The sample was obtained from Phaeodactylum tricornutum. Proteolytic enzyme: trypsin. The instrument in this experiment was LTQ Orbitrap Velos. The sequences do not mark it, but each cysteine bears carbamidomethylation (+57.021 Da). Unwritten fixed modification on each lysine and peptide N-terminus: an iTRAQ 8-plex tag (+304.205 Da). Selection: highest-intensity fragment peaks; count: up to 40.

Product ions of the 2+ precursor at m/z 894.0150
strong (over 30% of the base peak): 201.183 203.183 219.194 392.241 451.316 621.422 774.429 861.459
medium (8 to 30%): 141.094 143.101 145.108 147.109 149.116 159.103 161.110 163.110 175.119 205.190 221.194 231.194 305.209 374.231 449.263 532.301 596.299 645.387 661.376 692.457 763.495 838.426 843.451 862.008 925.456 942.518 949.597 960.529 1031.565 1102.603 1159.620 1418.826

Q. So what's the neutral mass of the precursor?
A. Mass (neutral) 1786.015 Da, computed as (m/z − 1.00728) × 2.

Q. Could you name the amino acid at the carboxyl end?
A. K = lysine.

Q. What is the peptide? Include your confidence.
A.
1. SGM(ox)LESVAAGIK (confidence 99%)

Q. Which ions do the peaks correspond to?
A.
451.316 y1 +K
621.422 y3 +GI
692.457 y4 +A
763.495 y5 +A
949.597 y7 +SV
392.241 b1 +S
449.263 b2 +G
596.299 b3 +M(ox)
838.426 b5 +LE
925.456 b6 +S
532.301 b3-CH4SO
645.387 b4-CH4SO
774.429 b5-CH4SO
861.459 b6-CH4SO
960.529 b7-CH4SO
1031.565 b8-CH4SO
1102.603 b9-CH4SO
1159.620 b10-CH4SO
862.008 prec-CH4SO++
305.209 intact tag